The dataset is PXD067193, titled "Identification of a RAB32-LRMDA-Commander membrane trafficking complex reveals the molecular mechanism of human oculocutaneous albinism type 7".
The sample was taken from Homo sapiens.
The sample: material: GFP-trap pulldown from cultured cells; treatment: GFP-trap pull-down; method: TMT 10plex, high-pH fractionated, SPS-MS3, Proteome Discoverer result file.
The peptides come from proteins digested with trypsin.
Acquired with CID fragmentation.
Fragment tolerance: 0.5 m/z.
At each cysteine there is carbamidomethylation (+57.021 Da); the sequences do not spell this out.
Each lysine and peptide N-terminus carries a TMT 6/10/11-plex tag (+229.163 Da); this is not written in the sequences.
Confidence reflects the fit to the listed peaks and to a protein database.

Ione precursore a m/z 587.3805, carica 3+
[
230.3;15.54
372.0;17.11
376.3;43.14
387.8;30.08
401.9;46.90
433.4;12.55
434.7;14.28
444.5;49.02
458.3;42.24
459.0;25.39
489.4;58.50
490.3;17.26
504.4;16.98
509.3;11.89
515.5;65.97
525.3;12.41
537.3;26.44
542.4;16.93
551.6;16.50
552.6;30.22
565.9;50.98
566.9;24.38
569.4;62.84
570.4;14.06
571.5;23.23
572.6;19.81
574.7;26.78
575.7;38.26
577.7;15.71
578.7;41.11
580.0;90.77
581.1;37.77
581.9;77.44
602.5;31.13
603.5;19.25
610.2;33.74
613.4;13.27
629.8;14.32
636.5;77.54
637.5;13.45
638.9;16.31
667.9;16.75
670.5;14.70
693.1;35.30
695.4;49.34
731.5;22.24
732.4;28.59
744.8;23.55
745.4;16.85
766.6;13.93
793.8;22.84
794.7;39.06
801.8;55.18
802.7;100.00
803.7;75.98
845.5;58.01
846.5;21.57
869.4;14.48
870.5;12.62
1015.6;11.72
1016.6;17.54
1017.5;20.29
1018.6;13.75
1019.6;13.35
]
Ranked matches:
1) KNTINEIIK | almost certain
Formula: C71[13C]12H145N16[15N]3O21; Monoisotopic mass: 1759.1176 Da; Precursor error: +1.2 ppm; Source protein: Lysophosphatidylcholine acyltransferase 2 (LPCAT2, Q7L5N7); Position in protein: 196-204; Order taken from the database: K1-T3
Peaks accounted for:
[
230.3;15.54 <unknown>
372.0;17.11 <unknown>
376.3;43.14 <y1>
387.8;30.08 <unknown>
401.9;46.90 <b3 2+>
433.4;12.55 <unknown>
434.7;14.28 <unknown>
444.5;49.02 <unknown>
458.3;42.24 <b4 2+>
459.0;25.39 <unknown>
489.4;58.50 <y2>
490.3;17.26 <y2 M+1>
504.4;16.98 <unknown>
509.3;11.89 <unknown>
515.5;65.97 <b5 2+>
525.3;12.41 <unknown>
537.3;26.44 <unknown>
542.4;16.93 <unknown>
551.6;16.50 <unknown>
552.6;30.22 <unknown>
565.9;50.98 <unknown>
566.9;24.38 <unknown>
569.4;62.84 <unknown>
570.4;14.06 <unknown>
571.5;23.23 <unknown>
572.6;19.81 <unknown>
574.7;26.78 <unknown>
575.7;38.26 <unknown>
577.7;15.71 <unknown>
578.7;41.11 <unknown>
580.0;90.77 <b6 2+>
581.1;37.77 <unknown>
581.9;77.44 <unknown>
602.5;31.13 <y3>
603.5;19.25 <unknown>
610.2;33.74 <unknown>
613.4;13.27 <unknown>
629.8;14.32 <unknown>
636.5;77.54 <b7 2+>
637.5;13.45 <unknown>
638.9;16.31 <unknown>
667.9;16.75 <unknown>
670.5;14.70 <unknown>
693.1;35.30 <b8 2+>
695.4;49.34 <unknown>
731.5;22.24 <y4>
732.4;28.59 <unknown>
744.8;23.55 <unknown>
745.4;16.85 <unknown>
766.6;13.93 <unknown>
793.8;22.84 <unknown>
794.7;39.06 <unknown>
801.8;55.18 <unknown>
802.7;100.00 <unknown>
803.7;75.98 <unknown>
845.5;58.01 <y5>
846.5;21.57 <y5 M+1>
869.4;14.48 <unknown>
870.5;12.62 <unknown>
1015.6;11.72 <unknown>
1016.6;17.54 <unknown>
1017.5;20.29 <unknown>
1018.6;13.75 <unknown>
1019.6;13.35 <unknown>
]